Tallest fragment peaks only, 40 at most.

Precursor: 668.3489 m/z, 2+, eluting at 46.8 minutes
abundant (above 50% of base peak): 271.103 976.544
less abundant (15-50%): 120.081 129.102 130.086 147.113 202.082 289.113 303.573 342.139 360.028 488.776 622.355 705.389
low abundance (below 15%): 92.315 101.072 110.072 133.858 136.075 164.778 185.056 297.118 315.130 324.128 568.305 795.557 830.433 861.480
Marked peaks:
129.102: y1-18
130.086: y1-17
136.075: immonium Y
147.113: y1
185.056: b2-17
202.082: b2
271.103: b3-18
289.113: b3
342.139: b4-18
488.776: y9^2
568.305: internal PGSLNV
622.355: y5
861.480: y8-18
976.544: y9
Matches:
#1 SNSAPGSLNVYVK (0.90)
Molecular formula: C58H94N16O20 | Precursor error: +0.2 ppm | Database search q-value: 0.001 | Protein match: protein-tyrosine-phosphatase (PTPRM, E1BPU9) | Position in protein: 107-119 | Neutral mass: 1334.683 Da

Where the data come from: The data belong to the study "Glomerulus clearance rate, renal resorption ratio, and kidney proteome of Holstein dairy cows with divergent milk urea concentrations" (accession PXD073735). Sample source (organism): Bos taurus. Sample conditions: strain: German Holstein; material: kidney cortex and medulla; medium: total mixed ration, 15% crude protein. The peptides come from proteins digested with trypsin. The measurements were made on Q Exactive HF.